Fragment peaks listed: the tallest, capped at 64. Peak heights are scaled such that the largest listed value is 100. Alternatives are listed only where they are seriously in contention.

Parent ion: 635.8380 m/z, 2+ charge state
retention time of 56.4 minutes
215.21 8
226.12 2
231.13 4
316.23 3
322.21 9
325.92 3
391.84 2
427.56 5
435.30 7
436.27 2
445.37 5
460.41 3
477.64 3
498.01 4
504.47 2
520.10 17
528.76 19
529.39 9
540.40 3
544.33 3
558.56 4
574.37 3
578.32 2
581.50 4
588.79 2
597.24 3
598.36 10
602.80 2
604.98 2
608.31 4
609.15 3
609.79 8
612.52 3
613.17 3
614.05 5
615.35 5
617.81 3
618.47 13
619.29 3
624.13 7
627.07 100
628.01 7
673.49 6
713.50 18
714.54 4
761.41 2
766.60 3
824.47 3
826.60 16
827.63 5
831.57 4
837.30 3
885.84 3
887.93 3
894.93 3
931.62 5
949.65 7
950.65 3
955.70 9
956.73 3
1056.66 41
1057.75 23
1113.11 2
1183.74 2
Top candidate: TLTEIDYLFR, probability 99%
PTMs: none
Elemental formula: C59H91N13O18
Precursor mass error: +0.7 ppm
Precursor neutral mass: 1269.661 Da
Order taken from the database: T1-L2, F9-R10
Fragment assignments:
322.21	y2
435.30	y3
598.36	y4
713.50	y5
826.60	y6
955.70	y7
1056.66	y8
528.76	y8^2
215.21	b2
316.23	b3
445.37	b4
558.56	b5
673.49	b6
949.65	b8
581.50	y4-17
520.10	y8-18^2
540.40	b5-18
931.62	b8-18
627.07	precursor-18^2
436.27	y3 M+1
714.54	y5 M+1
827.63	y6 M+1
950.65	b8 M+1
956.73	y7 M+1
1057.75	y8 M+1

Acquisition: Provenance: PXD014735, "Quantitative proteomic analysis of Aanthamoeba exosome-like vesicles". The sample was sourced from Acanthamoeba castellanii. The study characterises extracellular vesicles released by the free-living amoeba Acanthamoeba castellanii and tests their effects on host cells. Vesicles purified from culture supernatant were profiled by label-free LC-MS/MS proteomics in a single run. The sample: strain: ATCC 30010; material: extracellular vesicles from culture supernatant; medium: PYG medium (proteose peptone yeast extract glucose); extract: exosome-like vesicle protein, trypsin digest, desalted. The peptides come from proteins digested with trypsin. These are CID spectra acquired on LTQ Orbitrap. MS2 resolution: low (0.5 m/z tolerance).